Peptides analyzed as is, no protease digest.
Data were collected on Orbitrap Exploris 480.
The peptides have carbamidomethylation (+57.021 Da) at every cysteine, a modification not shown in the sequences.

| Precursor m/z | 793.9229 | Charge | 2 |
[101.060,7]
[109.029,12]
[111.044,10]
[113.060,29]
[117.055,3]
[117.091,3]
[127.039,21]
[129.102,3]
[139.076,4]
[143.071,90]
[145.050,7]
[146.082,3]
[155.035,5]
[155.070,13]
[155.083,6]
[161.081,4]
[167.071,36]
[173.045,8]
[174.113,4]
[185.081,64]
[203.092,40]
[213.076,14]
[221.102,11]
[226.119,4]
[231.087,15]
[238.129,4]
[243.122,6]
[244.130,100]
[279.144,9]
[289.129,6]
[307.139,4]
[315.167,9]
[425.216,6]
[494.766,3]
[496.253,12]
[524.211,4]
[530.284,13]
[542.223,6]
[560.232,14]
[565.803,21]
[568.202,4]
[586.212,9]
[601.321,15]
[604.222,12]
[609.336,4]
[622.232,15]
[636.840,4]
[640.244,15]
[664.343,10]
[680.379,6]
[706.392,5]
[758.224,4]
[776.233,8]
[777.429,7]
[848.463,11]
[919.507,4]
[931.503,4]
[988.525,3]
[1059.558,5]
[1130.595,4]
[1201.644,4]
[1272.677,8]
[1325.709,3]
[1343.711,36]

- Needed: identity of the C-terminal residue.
  Alanine, symbol A.

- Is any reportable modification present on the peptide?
  No, none to report.

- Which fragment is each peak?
  226.119 → b_3
244.130 → y_3
279.144 → b_4-H2O
315.167 → y_4
425.216 → b_6
496.253 → b_7
664.343 → b_9
931.503 → b_12
988.525 → b_13
1059.558 → b_14
1130.595 → b_15
1201.644 → b_16
1272.677 → b_17
1325.709 → b_18-H2O
1343.711 → b_18

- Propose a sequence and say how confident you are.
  {"AGPAGAAPAPGLGAAAAAPGA": 0.99}